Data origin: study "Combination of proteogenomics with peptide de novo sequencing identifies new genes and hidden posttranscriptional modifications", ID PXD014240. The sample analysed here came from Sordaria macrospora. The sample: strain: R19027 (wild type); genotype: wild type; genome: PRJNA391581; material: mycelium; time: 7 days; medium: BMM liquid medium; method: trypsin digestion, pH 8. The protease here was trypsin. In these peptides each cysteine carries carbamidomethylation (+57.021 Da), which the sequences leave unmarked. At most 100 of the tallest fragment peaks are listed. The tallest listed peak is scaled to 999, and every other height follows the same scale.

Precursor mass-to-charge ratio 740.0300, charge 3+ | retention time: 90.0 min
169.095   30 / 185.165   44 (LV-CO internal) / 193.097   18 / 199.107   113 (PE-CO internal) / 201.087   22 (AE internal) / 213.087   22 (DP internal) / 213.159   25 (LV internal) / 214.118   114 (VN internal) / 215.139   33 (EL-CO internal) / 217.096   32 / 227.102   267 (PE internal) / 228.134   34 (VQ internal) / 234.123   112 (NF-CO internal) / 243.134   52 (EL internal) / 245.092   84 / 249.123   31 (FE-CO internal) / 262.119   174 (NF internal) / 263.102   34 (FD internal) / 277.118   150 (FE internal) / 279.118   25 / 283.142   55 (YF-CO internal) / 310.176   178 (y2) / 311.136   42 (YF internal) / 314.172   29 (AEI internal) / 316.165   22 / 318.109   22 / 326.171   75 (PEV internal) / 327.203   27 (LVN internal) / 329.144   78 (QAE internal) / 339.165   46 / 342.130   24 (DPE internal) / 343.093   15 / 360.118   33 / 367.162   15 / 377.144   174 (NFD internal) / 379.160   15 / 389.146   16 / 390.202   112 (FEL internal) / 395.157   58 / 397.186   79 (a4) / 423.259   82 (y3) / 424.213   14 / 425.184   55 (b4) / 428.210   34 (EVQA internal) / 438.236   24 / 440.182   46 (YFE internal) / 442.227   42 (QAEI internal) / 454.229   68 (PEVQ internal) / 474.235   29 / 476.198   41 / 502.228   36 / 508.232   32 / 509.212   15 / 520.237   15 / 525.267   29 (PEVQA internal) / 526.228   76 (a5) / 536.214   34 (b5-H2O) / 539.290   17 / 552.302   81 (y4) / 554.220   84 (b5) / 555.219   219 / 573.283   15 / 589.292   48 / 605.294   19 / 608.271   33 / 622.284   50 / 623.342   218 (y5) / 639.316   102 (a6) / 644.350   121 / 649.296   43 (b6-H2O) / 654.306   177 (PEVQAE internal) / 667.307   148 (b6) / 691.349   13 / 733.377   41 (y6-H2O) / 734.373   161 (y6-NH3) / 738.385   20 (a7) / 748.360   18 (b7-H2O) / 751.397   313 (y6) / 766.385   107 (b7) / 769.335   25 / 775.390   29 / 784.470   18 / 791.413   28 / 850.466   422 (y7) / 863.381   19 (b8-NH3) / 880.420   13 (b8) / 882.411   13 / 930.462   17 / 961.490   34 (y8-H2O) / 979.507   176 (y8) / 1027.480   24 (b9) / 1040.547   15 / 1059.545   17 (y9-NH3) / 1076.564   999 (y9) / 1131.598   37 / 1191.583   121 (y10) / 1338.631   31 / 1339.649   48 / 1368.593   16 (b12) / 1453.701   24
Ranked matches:
#1 GGYFELVNFDPEVQAEIYK: 98%
Modifications: none
Formula: C104H148N22O32
Backbone bonds with an ion: 14 of 18
Order not fixed by the main ion series: G1-F4, Y18-K19